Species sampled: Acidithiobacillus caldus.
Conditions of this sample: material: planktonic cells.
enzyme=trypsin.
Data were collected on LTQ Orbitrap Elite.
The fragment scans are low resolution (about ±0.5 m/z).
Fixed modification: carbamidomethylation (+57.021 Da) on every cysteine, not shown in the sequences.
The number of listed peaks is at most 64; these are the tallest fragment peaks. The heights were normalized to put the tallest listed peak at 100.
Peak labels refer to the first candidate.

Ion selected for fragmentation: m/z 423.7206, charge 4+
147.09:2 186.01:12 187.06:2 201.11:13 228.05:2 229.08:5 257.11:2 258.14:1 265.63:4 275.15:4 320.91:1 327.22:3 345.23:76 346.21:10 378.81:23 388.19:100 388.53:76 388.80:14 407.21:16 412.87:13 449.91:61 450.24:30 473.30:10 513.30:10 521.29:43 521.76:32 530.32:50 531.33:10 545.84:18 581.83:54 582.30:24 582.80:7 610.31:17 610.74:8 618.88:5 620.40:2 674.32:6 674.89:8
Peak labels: 345.23 y3 +PTK; 473.30 y4 +Q; 530.32 y5 +G; 265.63 y5^2+; 581.83 b11^2+; 388.53 b11^3+; 610.31 b12^2+ +G; 674.32 b13^2+ +Q; 449.91 b13^3+; 327.22 y3-18; 513.30 y5-17; 275.15 a4; 407.21 y7^2+ or b12^3+; 531.33 y5 isotope
Ranking:
1) TSGGRHPVSPWGQPTK (strong, 90%)
Mods: none
Calculated monoisotopic mass: 1690.8540 Da
Error: -0.4 ppm
Matched intensity: 51%
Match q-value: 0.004
Protein: Large ribosomal subunit protein uL2 (rplB, A0A1E7YR22)